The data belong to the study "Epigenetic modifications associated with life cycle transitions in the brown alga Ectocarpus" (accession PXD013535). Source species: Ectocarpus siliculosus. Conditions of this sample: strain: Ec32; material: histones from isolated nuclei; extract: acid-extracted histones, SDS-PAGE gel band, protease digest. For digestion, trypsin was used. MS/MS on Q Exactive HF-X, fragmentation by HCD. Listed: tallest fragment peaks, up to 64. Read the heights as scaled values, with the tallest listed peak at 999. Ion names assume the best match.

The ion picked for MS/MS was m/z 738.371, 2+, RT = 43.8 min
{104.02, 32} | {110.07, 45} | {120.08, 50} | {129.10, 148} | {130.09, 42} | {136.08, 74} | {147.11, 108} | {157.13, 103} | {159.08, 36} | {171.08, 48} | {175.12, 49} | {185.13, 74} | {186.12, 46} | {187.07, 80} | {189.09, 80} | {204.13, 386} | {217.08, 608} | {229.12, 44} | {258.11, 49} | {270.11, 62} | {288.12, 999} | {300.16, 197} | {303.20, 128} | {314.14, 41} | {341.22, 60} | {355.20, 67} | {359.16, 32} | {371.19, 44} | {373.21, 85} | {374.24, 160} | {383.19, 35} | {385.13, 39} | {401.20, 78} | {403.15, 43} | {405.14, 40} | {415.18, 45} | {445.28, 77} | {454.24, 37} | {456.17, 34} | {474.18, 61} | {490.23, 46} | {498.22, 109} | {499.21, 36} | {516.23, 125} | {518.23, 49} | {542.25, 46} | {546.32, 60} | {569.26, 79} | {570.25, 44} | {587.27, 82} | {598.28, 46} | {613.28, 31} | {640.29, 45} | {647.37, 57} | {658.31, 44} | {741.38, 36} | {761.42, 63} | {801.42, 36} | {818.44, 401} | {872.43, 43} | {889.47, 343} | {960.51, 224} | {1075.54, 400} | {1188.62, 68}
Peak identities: 288.12 b3 | 217.08 b2 | 818.44 y9 | 1075.54 y12 | 204.13 y2 | 889.47 y10 | 960.51 y11 | 300.16 int. DAL | 374.24 y4 | 129.10 y1-H2O | 303.20 y3 | 516.23 b5 | 498.22 b5-H2O | 147.11 y1 | 157.13 int. AL-CO | 373.21 a4 | 587.27 b6 | 189.09 a2 | 187.07 int. DA | 569.26 b6-H2O | 401.20 b4 | 445.28 y5 | 185.13 int. AL | 1188.62 y13 | 761.42 y8 | 270.11 b3-H2O | 546.32 y6 | 647.37 y7 | 258.11 int. DAA | 186.12 y2-H2O | 640.29 b7-H2O | 415.18 int. DALD | 658.31 b7 | 229.12 int. LD | 371.19 int. ALDA | 130.09 y1-NH3 | 801.42 y9-NH3 | 159.08 int. DA-CO | 383.19 b4-H2O
Putative IDs:
1. TDALDAAGNTTAAVGK (very high)
Modifications: none; Monoisotopic mass: 1474.7264 Da; Bond coverage: 14 of 15; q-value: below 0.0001; Protein: H(+)-exporting diphosphatase (inorganic, D8LF95); Order not shown by the fragments: T1-D2